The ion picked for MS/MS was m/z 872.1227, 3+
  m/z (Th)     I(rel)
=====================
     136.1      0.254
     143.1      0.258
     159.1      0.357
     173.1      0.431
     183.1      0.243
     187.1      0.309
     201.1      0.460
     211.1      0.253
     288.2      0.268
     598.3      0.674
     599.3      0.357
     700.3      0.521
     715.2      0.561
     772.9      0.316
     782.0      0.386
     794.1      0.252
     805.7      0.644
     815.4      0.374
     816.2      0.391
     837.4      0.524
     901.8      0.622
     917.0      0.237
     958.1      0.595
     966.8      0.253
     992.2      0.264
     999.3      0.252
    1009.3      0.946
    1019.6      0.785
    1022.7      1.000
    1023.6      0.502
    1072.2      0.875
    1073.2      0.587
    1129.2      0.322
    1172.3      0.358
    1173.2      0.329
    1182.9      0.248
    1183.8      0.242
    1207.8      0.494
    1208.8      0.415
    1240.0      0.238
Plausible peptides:
#1 SLASLVEIKEDGVGFSIRDPYYR [0.90]
Mods: none | Mass error: +0.9 ppm | Bond coverage: 9 of 22 | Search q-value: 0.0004 | Protein match: Kinesin-like protein KIF21B (Kif21b, Q9QXL1) | Location: 1168-1190 | Protein's organism: Mus musculus | Stretches of unproven order: S1-L2, S4-L5, D11-D19, P20-R23
Peak labels: 136.1 immonium Y | 173.1 a2+ | 183.1 b2-H2O+ | 201.1 b2+ | 598.3 y4+ | 700.3 b7+ or b14++ | 715.2 y12++ or y18+++ | 772.9 y13++ | 782.0 y20+++ | 805.7 y21+++ | 837.4 y14++ | 901.8 y15++ | 958.1 y16++ | 1009.3 b19++ | 1022.7 y17++ | 1072.2 y18++ | 1172.3 y20++ | 1207.8 y21++

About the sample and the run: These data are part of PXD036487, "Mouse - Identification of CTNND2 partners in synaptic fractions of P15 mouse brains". The origin of the sample is Mus musculus. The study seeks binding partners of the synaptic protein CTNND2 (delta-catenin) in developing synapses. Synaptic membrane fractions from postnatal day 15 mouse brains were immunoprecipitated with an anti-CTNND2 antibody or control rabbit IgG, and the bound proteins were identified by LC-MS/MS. Sample details: strain: Swiss; material: brain synaptic membrane fraction; time: postnatal day 15. Digestion: trypsin. How were the spectra acquired? On Orbitrap Fusion, using HCD. Fragments were measured at unit resolution, so match them within 0.5 m/z.